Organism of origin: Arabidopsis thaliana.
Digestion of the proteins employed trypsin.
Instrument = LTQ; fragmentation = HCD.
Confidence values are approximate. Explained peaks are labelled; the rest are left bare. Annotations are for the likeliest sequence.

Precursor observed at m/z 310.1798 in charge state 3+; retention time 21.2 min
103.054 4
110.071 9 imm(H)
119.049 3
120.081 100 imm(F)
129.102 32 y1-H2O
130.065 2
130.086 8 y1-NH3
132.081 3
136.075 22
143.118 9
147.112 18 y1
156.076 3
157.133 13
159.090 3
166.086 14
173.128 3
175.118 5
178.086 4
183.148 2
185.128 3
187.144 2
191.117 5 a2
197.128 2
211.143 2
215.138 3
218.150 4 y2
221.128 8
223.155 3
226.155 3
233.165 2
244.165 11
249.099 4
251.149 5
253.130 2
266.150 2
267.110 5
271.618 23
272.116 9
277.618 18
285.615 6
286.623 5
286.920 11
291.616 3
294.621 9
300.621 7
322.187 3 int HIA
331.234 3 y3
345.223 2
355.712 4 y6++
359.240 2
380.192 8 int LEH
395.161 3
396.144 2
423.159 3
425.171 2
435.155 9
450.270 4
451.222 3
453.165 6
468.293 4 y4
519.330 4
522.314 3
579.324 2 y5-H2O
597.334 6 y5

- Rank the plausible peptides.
  FALEHIAK (very strong)

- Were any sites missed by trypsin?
  No, none.